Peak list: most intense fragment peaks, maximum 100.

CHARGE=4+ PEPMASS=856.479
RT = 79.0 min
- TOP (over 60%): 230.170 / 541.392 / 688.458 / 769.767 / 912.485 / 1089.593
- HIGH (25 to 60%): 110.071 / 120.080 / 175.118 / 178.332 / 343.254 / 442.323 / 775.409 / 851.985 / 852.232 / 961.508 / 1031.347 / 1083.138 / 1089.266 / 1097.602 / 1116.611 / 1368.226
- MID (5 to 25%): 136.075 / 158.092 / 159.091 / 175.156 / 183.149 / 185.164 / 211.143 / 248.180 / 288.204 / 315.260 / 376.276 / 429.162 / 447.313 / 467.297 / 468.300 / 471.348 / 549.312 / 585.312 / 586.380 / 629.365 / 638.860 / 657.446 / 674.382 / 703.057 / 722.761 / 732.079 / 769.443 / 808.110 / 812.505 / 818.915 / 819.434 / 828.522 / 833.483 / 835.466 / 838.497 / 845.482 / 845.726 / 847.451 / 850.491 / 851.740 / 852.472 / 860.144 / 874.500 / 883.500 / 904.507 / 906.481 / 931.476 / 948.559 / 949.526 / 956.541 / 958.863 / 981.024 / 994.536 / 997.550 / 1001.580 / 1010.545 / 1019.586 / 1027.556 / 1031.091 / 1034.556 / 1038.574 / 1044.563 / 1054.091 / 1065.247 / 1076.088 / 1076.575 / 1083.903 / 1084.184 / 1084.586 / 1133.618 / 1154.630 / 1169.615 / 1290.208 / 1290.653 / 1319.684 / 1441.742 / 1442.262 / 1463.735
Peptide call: [TMT6plex]-LVVFPTDDISLK[TMT6plex]C[Carbamidomethyl]EASGK[TMT6plex]PEVQFR [confident]
Modified residues: a TMT 6/10/11-plex tag on the N-terminus, a TMT 6/10/11-plex tag on K12, carbamidomethylation on C13 and a TMT 6/10/11-plex tag on K18
Peak assignments:
imm(F) 120.080
y(1)-NH3 158.092
y(1) 175.118
cleaved tag 230.170
a(1) 315.260
b(1) 343.254
internal PTDD 429.162
b(2) 442.323
internal LK[TMT6plex] 471.348
b(3) 541.392
y(4) 549.312
y(9)²⁺ 638.860
y(10)²⁺ 674.382
b(4) 688.458
y(14)³⁺ 703.057
y(15)³⁺ 732.079
y(16)³⁺ 769.767
y(6) 775.409
y(17)³⁺ 808.110
y(12)²⁺ 818.915
precursor-H2O⁴⁺ 851.985
precursor-NH3⁴⁺ 852.232
b(18)³⁺ 883.500
y(20)³⁺ 912.485
b(20)³⁺ 958.863
y(21)³⁺ 961.508
y(22)³⁺ 994.536
y(13)²⁺ 997.550
b(7) 1001.580
y(23)³⁺ 1027.556
b(14)²⁺ 1038.574
y(14)²⁺ 1054.091
y(15)²⁺ 1097.602
b(8) 1116.611
y(19)²⁺ 1319.684
y(20)²⁺ 1368.226
y(21)²⁺ 1441.742

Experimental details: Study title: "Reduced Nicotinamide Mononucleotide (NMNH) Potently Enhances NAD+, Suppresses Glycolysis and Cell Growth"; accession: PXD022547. Species of origin: Homo sapiens. Recorded for this sample: material: cultured cells. Protease used: trypsin. Instrument: Orbitrap Fusion Lumos, HCD.